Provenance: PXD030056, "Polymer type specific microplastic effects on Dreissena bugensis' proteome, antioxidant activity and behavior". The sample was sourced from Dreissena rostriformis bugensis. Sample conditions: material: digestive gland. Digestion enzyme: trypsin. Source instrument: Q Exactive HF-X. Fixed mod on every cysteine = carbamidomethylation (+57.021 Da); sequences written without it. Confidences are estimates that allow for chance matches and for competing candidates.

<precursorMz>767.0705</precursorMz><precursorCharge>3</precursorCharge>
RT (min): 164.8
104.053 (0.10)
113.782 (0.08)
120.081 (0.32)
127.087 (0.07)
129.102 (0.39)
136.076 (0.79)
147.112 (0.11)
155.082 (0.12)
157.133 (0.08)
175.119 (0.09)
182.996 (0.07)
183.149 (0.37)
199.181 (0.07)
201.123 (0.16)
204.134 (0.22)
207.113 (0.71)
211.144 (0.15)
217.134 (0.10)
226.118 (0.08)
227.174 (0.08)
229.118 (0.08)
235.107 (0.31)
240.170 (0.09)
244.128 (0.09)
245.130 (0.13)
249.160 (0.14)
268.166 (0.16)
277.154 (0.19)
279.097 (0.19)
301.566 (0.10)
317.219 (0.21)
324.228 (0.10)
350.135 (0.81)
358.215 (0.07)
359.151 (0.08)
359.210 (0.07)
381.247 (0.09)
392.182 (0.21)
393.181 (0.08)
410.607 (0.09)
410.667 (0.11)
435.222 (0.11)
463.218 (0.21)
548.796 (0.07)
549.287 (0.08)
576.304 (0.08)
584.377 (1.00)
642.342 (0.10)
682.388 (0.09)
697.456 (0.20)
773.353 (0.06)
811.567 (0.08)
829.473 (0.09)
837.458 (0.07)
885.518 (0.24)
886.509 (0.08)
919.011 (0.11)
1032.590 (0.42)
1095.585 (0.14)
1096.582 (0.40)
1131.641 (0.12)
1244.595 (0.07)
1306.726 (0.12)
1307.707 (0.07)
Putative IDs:
1. AYDLYLADDKVFGMLPGLLGK | secure, 99%
Calculated monoisotopic mass: 2298.1970 Da
Error: -3.2 ppm
From protein: Ribosomal L1 domain-containing protein 1 (DPMN_026343, A0A9D4LT77)
Measured neutral mass: 2298.190 Da
Marked peaks: 147.11 is y_1 +K, 204.13 is y_2 +G, 317.22 is y_3 +L, 584.38 is y_6 +PGL, 697.46 is y_7 +L, 885.52 is y_9 +GM, 1032.59 is y_10 +F, 1131.64 is y_11 +V, 837.46 is y_16²⁺, 919.01 is y_17²⁺ +Y, 235.11 is b_2 +AY, 350.14 is b_3 +D, 463.22 is b_4 +L, 129.10 is y_1-H2O, 207.11 is a_2, 435.22 is a_4, 127.09 is int PG-CO, 155.08 is int PG, 183.15 is int LP-CO, 199.18 is int LL-CO, 201.12 is int DL-CO, 211.14 is int LP, 227.17 is int LL, 229.12 is int DL, 244.13 is int DK, 245.13 is int ML, 249.16 is int LY-CO, 268.17 is int LPG, 277.15 is int LY, 279.10 is int YD, 381.25 is int LPGL, 392.18 is int YDL, 104.05 is Imm-M, 120.08 is Imm-F, 136.08 is Imm-Y